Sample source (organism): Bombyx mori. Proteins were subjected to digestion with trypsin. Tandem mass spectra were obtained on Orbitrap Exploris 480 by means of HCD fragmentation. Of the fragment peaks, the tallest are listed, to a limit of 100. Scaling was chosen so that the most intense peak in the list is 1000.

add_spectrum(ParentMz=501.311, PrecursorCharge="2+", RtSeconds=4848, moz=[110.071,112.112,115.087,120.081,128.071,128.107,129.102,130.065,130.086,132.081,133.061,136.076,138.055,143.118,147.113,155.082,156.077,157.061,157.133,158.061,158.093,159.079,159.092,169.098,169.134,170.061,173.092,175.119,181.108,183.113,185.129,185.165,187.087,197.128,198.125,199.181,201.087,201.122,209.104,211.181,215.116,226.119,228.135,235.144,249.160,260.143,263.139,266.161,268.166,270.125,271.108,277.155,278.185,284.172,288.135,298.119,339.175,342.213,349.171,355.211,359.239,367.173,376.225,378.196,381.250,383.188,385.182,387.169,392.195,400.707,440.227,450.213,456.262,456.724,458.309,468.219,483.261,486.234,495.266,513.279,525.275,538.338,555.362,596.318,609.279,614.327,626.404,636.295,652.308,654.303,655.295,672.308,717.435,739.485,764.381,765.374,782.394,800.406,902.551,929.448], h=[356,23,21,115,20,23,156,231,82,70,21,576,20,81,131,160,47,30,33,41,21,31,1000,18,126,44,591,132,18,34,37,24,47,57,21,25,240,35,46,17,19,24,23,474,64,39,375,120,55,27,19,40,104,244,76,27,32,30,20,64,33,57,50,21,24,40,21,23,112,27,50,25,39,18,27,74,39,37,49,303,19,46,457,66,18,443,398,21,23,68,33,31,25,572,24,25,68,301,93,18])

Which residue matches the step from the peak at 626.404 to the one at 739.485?
Here the gap is 113.081, a match for leucine or isoleucine (L/I) with its residue mass of 113.084.

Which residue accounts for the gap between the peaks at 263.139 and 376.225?
A difference of 113.086 is observed; it matches leucine or isoleucine (L/I), residue mass 113.084.

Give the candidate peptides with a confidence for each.
1) VYIAPVALR (very high, 99%)

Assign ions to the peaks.
175.119 y1, 359.239 y3, 458.309 y4, 555.362 y5, 278.185 y5++, 626.404 y6, 739.485 y7, 902.551 y8, 263.139 b2, 376.225 b3, 158.093 y1-NH3, 342.213 y3-NH3, 538.338 y5-NH3, 235.144 a2, 268.166 internal-APV, 381.250 internal-IAPV, 136.076 immonium Y

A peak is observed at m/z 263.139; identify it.
Ion b2 is the peak at m/z 263.139: the first 2 residues (VY), charge 1+.

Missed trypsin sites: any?
No.

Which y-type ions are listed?
y1, y3, y4, y5, y6, y7 and y8.

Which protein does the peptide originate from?
Mitochondrial import inner membrane translocase subunit TIM44 (A0A8R2ATN2), residues 188 to 196.